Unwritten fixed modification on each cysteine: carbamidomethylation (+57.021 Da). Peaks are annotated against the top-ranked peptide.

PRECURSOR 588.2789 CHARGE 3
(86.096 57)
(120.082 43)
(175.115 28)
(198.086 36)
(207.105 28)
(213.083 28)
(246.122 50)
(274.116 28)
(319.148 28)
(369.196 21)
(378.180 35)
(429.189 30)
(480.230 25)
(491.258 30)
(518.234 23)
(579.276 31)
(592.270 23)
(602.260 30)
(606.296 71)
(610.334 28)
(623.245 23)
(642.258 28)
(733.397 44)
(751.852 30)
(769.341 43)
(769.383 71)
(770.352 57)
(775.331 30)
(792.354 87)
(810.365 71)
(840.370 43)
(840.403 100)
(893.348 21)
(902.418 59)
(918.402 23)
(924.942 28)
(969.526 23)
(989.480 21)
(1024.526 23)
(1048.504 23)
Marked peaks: y3 +CAK 378.180 | y4 +L 491.258 | y5 +D 606.296 | y6 +Y 769.341 | y7 +A 840.403 | b8 810.365 | b8-H2O 792.354 | imm L/I 86.096 | imm F 120.082
Best candidate: TASTSFTNIAYDLCAK
Conf.: 0.90
Alternatives: n/a
PTMs: only the fixed ones; Chemical formula: C76H119N19O27S; Calculated monoisotopic mass: 1761.8244 Da; Backbone bonds with an ion: 6 of 15; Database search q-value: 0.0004; From protein: Heparan sulfate 2-O-sulfotransferase 1 (HS2ST1, Q7LGA3)

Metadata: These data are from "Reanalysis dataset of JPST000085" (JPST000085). The biological source of the sample is Homo sapiens. Deep single-shot proteome profiling of a human induced pluripotent stem cell line using a two-meter monolithic silica C18 capillary column without prefractionation. There are no experimental groups; runs appear to be repeated analyses of three samples. Sample details: strain: 585A1 induced pluripotent stem cell line; material: cells. Proteolysis was carried out with trypsin. The mass spectrometer used for acquisition was TripleTOF 5600.